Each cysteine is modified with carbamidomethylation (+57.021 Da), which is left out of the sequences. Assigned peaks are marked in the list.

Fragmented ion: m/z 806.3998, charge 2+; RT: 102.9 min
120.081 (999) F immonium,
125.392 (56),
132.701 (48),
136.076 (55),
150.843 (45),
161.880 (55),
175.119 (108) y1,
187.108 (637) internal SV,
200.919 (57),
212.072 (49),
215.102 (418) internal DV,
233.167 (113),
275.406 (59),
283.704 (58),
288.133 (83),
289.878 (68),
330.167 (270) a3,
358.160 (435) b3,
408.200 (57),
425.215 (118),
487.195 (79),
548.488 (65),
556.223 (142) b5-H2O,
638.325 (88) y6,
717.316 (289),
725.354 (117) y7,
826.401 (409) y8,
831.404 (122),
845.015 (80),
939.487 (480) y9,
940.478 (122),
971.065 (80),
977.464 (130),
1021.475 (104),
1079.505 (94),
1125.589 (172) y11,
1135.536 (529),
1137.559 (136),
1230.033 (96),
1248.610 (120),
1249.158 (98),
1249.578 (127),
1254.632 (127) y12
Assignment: [Acetyl]-TDVESVITSFASSAR
Reliability: 0.99
Mods: acetylation on the N-terminus
Chemical formula: C68H110N18O27
Calculated mass: 1610.7788 Da
Intensity explained: 58%
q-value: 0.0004
Protein's organism: Mus musculus
Order taken from the database: T1-V3, S5-V6, F10-A14

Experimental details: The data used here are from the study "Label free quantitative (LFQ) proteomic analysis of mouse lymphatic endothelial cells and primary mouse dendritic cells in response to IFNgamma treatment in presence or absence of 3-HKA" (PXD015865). Organism of origin: Mus musculus. Sample details: extract: total cell lysate, 1D gel bands. Proteolysis: trypsin. Instrument | Q Exactive.